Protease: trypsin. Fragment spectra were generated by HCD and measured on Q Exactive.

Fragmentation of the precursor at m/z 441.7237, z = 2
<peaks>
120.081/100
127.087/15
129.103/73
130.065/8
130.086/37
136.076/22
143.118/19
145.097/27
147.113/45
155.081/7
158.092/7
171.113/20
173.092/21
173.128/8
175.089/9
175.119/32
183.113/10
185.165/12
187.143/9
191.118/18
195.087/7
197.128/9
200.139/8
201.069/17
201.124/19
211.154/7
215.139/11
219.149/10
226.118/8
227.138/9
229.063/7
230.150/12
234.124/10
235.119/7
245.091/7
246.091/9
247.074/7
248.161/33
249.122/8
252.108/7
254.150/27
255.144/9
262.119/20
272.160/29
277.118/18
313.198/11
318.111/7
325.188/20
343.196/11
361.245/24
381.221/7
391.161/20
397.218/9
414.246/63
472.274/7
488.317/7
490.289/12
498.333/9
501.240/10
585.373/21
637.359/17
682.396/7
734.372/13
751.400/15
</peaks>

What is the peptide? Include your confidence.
{"MNFELTK": "99%"}

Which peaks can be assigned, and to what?
120.081 [imm F], 129.103 [y1-H2O], 147.113 [y1], 130.086 [y1-NH3], 248.161 [y2], 361.245 [y3], 391.161 [internal-NFE], 637.359 [y5], 751.400 [y6], 734.372 [y6-NH3], 230.150 [y2-H2O], 490.289 [y4], 246.091 [b2], 229.063 [b2-NH3], 472.274 [y4-H2O]

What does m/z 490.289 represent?
At m/z 490.289: y4, corresponding to the last 4 residues (ELTK), charge 1+.

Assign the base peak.
m/z 120.081 corresponds to imm F, i.e. the immonium ion of phenylalanine.

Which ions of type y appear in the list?
y1, y2, y3, y4, y5 and y6.